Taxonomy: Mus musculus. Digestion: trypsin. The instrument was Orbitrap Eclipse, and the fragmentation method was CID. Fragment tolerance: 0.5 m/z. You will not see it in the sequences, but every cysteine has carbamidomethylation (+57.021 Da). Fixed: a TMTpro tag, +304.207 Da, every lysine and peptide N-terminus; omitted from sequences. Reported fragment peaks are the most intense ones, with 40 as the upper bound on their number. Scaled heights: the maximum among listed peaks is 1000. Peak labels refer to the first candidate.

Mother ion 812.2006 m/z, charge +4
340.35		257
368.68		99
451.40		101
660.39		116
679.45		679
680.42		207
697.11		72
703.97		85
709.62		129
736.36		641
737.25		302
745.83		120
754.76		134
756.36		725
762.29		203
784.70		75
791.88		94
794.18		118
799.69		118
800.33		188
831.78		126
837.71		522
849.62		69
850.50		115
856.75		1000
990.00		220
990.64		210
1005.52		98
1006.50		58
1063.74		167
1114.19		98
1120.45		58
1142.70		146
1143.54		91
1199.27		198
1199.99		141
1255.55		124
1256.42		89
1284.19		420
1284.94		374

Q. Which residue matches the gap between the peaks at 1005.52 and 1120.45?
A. Taking the difference yields 114.93, in agreement with aspartate (D), residue mass 115.03.

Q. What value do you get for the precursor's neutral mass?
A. A neutral mass of 3244.773 Da follows from (m/z − 1.00728) × 4.

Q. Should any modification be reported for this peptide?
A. No, none.

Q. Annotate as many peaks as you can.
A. 451.40 -> y1 +K, 679.45 -> y3 +PM, 340.35 -> y3++, 736.36 -> y4 +G, 368.68 -> y4++, 849.62 -> y5 +I, 709.62 -> y14+++, 762.29 -> b3 +MYY, 1005.52 -> b6 +SGV, 1120.45 -> b7 +D, 990.00 -> b12++, 1114.19 -> b14++ +FT, 1142.70 -> b15++ +G, 1255.55 -> b17++ +LI, 1284.19 -> b18++ +G, 1063.74 -> y14++ or b13++, 1199.27 -> b16++ or y17++, 680.42 -> y3 isotope, 737.25 -> y4 isotope, 1006.50 -> b6 isotope

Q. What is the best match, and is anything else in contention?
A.
1. MYYSGVDPTKDIFTGLIGPMK (0.99)

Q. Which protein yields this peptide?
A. Ceruloplasmin (Cp, Q61147), residues 533 to 553.

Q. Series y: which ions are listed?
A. y1, y3, y4, y5 and y14.